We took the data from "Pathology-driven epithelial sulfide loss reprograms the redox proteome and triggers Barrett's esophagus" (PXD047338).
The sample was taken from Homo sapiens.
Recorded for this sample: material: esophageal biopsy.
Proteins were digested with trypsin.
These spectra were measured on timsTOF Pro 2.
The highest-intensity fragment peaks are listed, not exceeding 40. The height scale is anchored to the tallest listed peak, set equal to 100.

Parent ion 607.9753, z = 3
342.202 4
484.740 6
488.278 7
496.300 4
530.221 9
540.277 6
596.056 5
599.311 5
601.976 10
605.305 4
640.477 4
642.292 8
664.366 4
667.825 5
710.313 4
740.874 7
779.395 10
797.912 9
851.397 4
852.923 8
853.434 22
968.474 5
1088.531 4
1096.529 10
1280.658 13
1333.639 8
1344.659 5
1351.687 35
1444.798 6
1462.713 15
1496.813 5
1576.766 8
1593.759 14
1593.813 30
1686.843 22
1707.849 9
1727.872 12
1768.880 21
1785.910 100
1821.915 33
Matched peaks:
mz,ion
488.28,y4
968.47,y8
484.74,y8(2+)
1096.53,y9 +Q
605.31,y10(2+) +L
1280.66,y11 +A
1351.69,y12 +A
740.87,y13(2+) +E
1593.81,y14 +L
342.20,b3 +VEL
667.83,b12(2+)
1576.77,b14 +EL
1462.71,y13-H2O
852.92,y15-H2O(2+)
853.43,y15-NH3(2+)
601.98,precursor-H2O(3+)
1821.92,precursor
Match: VELEAALQQAKEELAR, carrying an aluminium ion in place of three protons (+23.958 Da) at an undetermined site
Probability correct: 90%